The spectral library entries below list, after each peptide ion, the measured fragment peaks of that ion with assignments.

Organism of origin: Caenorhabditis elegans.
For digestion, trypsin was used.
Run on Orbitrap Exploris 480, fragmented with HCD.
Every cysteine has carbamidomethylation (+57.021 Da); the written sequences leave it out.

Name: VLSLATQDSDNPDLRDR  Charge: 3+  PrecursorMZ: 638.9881
129.102 <0.28>
162.683 <0.05>
173.128 <0.08> [LS-CO internal]
175.118 <0.12> [y1]
185.164 <0.49> [a2]
201.123 <0.10> [LS internal]
213.160 <0.22> [b2]
225.576 <0.04>
282.181 <0.07> [b3-H2O]
300.190 <0.08> [b3]
367.266 <0.05>
443.230 <0.18> [y7^2+]
544.256 <0.23> [y9^2+]
559.329 <0.12> [y4]
589.805 <0.10>
590.315 <0.06>
665.803 <0.09> [y11^2+]
716.321 <0.37> [y12^2+]
751.838 <0.33> [y13^2+]
774.411 <0.07>
795.905 <0.06>
808.380 <0.22> [y14^2+]
851.898 <1.00> [y15^2+]
903.451 <0.06>
908.438 <0.16> [y16^2+]
1050.514 <0.31>
1234.868 <0.07>
Reliability: very high

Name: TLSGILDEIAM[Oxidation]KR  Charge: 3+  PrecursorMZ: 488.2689
120.080 <0.04>
129.102 <0.02>
136.075 <0.02>
142.121 <0.01>
143.117 <0.06> [GI-CO internal]
147.112 <0.02>
157.134 <0.01>
169.134 <0.01>
171.113 <0.02> [GI internal]
173.128 <0.02> [LS-CO internal]
175.119 <0.05> [y1]
187.143 <1.00> [a2]
199.180 <0.02>
201.122 <0.02> [LS internal]
215.138 <0.14> [b2]
223.107 <0.02>
229.116 <0.02> [LD internal]
230.148 <0.02>
240.133 <0.02> [LSG-H2O internal]
258.144 <0.19> [LSG internal]
303.212 <0.02> [y2]
343.235 <0.01>
353.217 <0.01>
358.159 <0.03> [LDE internal]
371.229 <0.03> [LSGI internal]
382.210 <0.02> [y6^2+]
386.247 <0.02> [y3-CH4SO]
439.721 <0.03> [y7^2+]
440.229 <0.02>
450.249 <0.03> [y3]
457.287 <0.04> [y4-CH4SO]
464.266 <0.04> [y8-CH4SO^2+]
468.247 <0.02>
486.254 <0.01>
496.264 <0.13> [y8^2+]
521.283 <0.13> [y4]
549.319 <0.02> [y10-CH4SO^2+]
552.806 <0.03> [y9^2+]
570.373 <0.03> [y5-CH4SO]
581.315 <0.04> [y10^2+]
583.833 <0.01>
592.832 <0.07> [y11-CH4SO^2+]
597.289 <0.01>
615.300 <0.02>
615.825 <0.02> [y11-H2O^2+]
618.284 <0.01>
624.832 <0.30> [y11^2+]
629.821 <0.02>
634.367 <0.05> [y5]
648.715 <0.01>
675.798 <0.02>
681.377 <0.01> [y12^2+]
699.413 <0.04> [y6-CH4SO]
745.401 <0.01> [y6-H2O]
763.411 <0.08> [y6]
765.394 <0.01>
814.438 <0.11> [y7-CH4SO]
861.415 <0.02> [y7-NH3]
878.438 <0.21> [y7]
927.526 <0.06> [y8-CH4SO]
991.517 <0.11> [y8]
993.542 <0.01>
1429.866 <0.01>
Reliability: very high

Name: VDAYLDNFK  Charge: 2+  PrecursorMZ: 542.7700
120.080 <0.88> [imm(F)]
129.102 <0.13> [y1-H2O]
130.086 <0.10> [y1-NH3]
136.075 <0.27> [imm(Y)]
147.112 <0.26> [y1]
157.133 <0.86>
159.076 <0.08>
169.096 <0.24>
173.091 <0.19>
175.118 <0.17>
183.076 <0.08>
183.149 <0.11>
185.127 <0.41>
187.107 <0.54> [a2]
197.127 <0.09>
201.086 <0.17>
205.097 <0.27>
207.111 <0.15>
215.102 <0.94> [b2]
215.139 <0.13>
226.118 <0.08>
234.122 <0.15>
254.113 <0.08>
272.123 <0.28>
276.134 <0.08>
286.138 <0.28> [b3]
288.202 <0.09>
294.180 <0.11> [y2]
314.172 <0.16>
332.160 <0.09>
339.200 <0.13>
343.161 <0.09> [LDN internal]
359.191 <0.87>
361.711 <0.09>
367.197 <0.15>
385.204 <0.09>
403.198 <0.11>
405.228 <0.09>
408.222 <0.20> [y3]
417.247 <0.08>
469.253 <0.10>
506.223 <0.12> [y4-NH3]
515.279 <0.18>
523.248 <0.33> [y4]
532.269 <0.23>
586.318 <0.43>
636.333 <0.60> [y5]
645.352 <0.08>
660.326 <0.41>
661.294 <0.09>
699.403 <0.34>
722.416 <0.26>
748.316 <0.13>
773.412 <0.46>
799.395 <0.46> [y6]
809.443 <0.15>
812.485 <0.11>
870.432 <0.67> [y7]
883.524 <0.12>
884.433 <0.13>
902.454 <1.00>
937.508 <0.16>
967.439 <0.08> [y8-H2O]
985.458 <0.68> [y8]
Reliability: very high

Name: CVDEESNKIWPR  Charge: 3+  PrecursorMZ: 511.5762
120.081 <0.23>
129.102 <0.45>
130.086 <0.09>
133.042 <0.46> [a1]
136.075 <0.24>
141.102 <0.13>
147.112 <0.10>
157.060 <0.06>
161.037 <0.06>
169.097 <0.07>
173.127 <0.29>
174.087 <0.06>
175.118 <0.19> [y1]
189.087 <0.08> [ES-CO internal]
201.123 <0.08>
215.084 <0.29>
217.081 <0.16> [ES internal]
217.135 <0.07>
226.117 <0.11>
231.112 <0.26>
232.111 <1.00> [a2]
245.076 <0.19> [DE internal]
246.124 <0.06>
249.122 <0.09>
255.142 <0.08> [y2-NH3]
260.105 <0.12> [b2]
262.151 <0.11>
272.171 <0.34> [y2]
388.147 <0.08>
391.195 <0.07>
450.754 <0.08> [y7^2+]
455.723 <0.06>
458.249 <0.46> [y3]
501.247 <0.06>
503.259 <0.11>
503.750 <0.06>
504.178 <0.07> [b4]
506.285 <0.08>
507.705 <0.17>
508.199 <0.09>
515.276 <0.10> [y8^2+]
519.278 <0.09>
546.750 <0.08>
564.249 <0.19>
570.789 <0.08> [y9-H2O^2+]
571.333 <0.37> [y4]
579.799 <0.10> [y9^2+]
619.768 <0.10>
628.776 <0.33>
637.307 <0.47> [y10^2+]
686.854 <0.12>
687.344 <0.14>
692.366 <0.30>
699.434 <0.06> [y5]
779.400 <0.09>
783.368 <0.07>
813.472 <0.10> [y6]
816.380 <0.08>
821.422 <0.14>
900.505 <0.08> [y7]
901.513 <0.09> [y7 isotope]
918.433 <0.08>
1029.543 <0.10> [y8]
1185.940 <0.06>
Reliability: very high

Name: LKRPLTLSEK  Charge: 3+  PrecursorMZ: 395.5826
120.080 <0.29>
129.102 <0.87> [y1-H2O]
130.086 <0.36> [y1-NH3]
136.075 <0.07>
147.112 <0.61> [y1]
155.081 <0.12>
173.091 <0.20> [y3-H2O^2+]
173.126 <0.06> [LS-CO internal]
175.119 <0.11>
185.163 <0.16>
187.144 <0.08> [LT-CO internal]
199.180 <0.11>
199.646 <0.06> [b3^2+]
201.086 <0.09>
201.123 <0.08> [LS internal]
215.139 <0.06> [LT internal]
216.097 <0.09>
248.160 <0.06>
258.144 <0.12> [y2-H2O]
268.174 <0.06>
276.153 <0.07> [y2]
285.202 <0.05> [KR internal]
290.717 <0.20>
341.240 <0.07>
343.677 <0.07>
356.201 <0.07>
357.674 <0.06>
363.185 <0.23> [y3]
366.187 <0.10>
378.681 <0.11>
386.224 <0.06>
386.688 <0.25>
387.196 <0.12>
397.780 <0.05>
398.285 <0.06> [b3]
427.239 <0.17>
462.264 <0.08>
464.286 <0.11>
472.279 <0.37> [y8^2+]
476.271 <0.16> [y4]
495.338 <0.05> [b4]
501.240 <0.10>
527.324 <0.15> [y9-H2O^2+]
528.819 <0.06>
530.294 <0.17>
536.327 <1.00> [y9^2+]
548.276 <0.08>
550.261 <0.11>
565.236 <0.14>
574.308 <0.06>
575.317 <0.07>
577.306 <0.17>
614.320 <0.06>
632.370 <0.08>
635.314 <0.10>
649.338 <0.07>
676.355 <0.09>
678.327 <0.07>
686.347 <0.11>
691.460 <0.06> [b6-H2O]
709.470 <0.08> [b6]
772.370 <0.15>
787.455 <0.11> [y7]
925.545 <0.07> [y8-H2O]
Reliability: very high